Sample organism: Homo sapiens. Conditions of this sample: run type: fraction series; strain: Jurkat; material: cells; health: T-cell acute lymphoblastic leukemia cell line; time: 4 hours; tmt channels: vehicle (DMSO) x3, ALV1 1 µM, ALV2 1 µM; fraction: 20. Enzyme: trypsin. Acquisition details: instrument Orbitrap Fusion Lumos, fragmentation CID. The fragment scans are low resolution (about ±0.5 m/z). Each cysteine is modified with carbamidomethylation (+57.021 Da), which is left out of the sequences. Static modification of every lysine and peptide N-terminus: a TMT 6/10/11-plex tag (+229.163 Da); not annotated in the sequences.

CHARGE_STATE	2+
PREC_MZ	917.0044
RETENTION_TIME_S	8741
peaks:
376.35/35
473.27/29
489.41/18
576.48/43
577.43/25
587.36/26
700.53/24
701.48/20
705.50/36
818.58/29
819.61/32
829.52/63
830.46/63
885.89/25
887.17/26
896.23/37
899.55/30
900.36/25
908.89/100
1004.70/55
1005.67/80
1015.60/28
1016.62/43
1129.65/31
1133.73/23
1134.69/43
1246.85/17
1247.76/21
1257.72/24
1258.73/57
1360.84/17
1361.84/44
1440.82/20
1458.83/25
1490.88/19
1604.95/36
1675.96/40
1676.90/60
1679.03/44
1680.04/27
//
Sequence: NENLEGELESLK
Assignment confidence: 99%
Explained intensity: 41%; Bond coverage: 9 of 11; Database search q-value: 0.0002; Protein: Centriolin (CNTRL, Q7Z7A1); Residues: 2193-2204; Precursor neutral mass: 1831.994 Da
Annotated peaks: {"y1": 376.35, "b2": 473.27, "y2": 489.41, "y3": 576.48, "b3": 587.36, "b4": 700.53, "y4": 705.50, "y5": 818.58, "b5": 829.52, "precursor-17^2+": 908.89, "y7": 1004.70, "b7": 1015.60, "y8": 1133.73, "y9": 1246.85, "b9": 1257.72, "y10": 1360.84, "b11-17": 1440.82}